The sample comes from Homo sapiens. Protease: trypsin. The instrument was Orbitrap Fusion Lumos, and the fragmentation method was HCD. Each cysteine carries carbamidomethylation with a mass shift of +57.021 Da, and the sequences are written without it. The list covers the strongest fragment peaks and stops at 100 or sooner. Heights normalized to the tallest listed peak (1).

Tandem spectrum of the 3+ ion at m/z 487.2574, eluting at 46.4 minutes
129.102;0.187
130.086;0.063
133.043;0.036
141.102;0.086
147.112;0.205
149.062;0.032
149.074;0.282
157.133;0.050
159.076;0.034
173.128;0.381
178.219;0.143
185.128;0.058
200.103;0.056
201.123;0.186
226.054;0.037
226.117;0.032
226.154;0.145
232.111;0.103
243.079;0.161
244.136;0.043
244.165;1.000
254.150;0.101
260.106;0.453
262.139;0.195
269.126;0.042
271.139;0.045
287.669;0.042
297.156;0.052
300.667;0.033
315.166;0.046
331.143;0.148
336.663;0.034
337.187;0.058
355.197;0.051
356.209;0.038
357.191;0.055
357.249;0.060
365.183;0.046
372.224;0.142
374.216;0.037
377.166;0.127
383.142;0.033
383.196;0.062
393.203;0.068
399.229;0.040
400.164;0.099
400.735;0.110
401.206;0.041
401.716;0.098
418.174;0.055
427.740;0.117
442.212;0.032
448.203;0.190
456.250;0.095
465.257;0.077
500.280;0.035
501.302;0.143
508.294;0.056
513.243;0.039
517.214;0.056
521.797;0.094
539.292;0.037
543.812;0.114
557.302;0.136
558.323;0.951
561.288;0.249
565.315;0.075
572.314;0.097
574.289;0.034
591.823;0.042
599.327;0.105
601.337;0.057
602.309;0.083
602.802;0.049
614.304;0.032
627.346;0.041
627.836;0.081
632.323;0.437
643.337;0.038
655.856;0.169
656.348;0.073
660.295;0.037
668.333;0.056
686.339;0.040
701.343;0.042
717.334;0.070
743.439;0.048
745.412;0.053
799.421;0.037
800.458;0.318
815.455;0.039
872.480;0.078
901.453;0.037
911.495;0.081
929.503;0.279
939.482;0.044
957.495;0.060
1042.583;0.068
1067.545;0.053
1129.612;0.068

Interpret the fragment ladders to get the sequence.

From precursor m/z 487.2574 and charge 3+, the neutral mass comes to 1458.750 Da.

Starting from water plus a proton (19.018), the y series reads from the C-terminus:
y1 147.112: +128.094 = K
y2 244.165: +97.053 = P
y3 357.249: +113.084 = L/I
y5 501.302: +144.053 = a gap (could be G + S, in either order)
y6 558.323: +57.021 = G
y ion 800.458: +242.135 = a gap (could be E + L/I, or K + N, in either order)
y ion 929.503: +129.045 = E
y ion 1042.583: +113.080 = L/I
y ion 1129.612: +87.029 = S
Final y -> MH+: 330.15 = a gap that this step does not resolve

The b-ion series, read from the N-terminus, with a start of 1.007 (one proton):
b2 260.106: +259.099 = a gap (could be C(+57.02) + V, or M + Q, in either order)
b3 331.143: +71.037 = A
b4 418.174: +87.031 = S
b6 660.295: +242.121 = a gap (could be E + L/I, or K + N, or N + Q, in either order)

Sequence with mass gaps: (259.099 Da)ASLE(242.135 Da)G(144.053 Da)LPK. I and L are not distinguished.

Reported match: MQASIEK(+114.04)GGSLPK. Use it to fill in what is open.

259.099 = MQ (calculated 259.099)
242.135 = K(+114.04) (calculated 242.138)
144.053 = GS (calculated 144.053)
Peptide mass: 1458.750 Da (calculated).

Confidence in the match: 0.99
Identified fragments: y1-H2O at 129.102, y1-NH3 at 130.086, y1 at 147.112, internal AS at 159.076, internal SI-CO at 173.128, internal QA at 200.103, internal SI at 201.123, y2-H2O at 226.154, a2 at 232.111, b2-NH3 at 243.079, y2 at 244.165, b2 at 260.106, internal GGSL at 315.166, b3 at 331.143, internal GSLP at 355.197, y3 at 357.249, b4-H2O at 400.164, y7 2+ at 400.735, b4 at 418.174, y8-H2O 2+ at 456.250, y8 2+ at 465.257, y5 at 501.302, b5-H2O at 513.243, y9 2+ at 521.797, y6 at 558.323, y10 2+ at 565.315, y11-H2O 2+ at 591.823, y12-H2O 2+ at 655.856, y12-NH3 2+ at 656.348, b6 at 660.295, y7 at 800.458, y8-H2O at 911.495, y8 at 929.503, y9 at 1042.583, y10 at 1129.612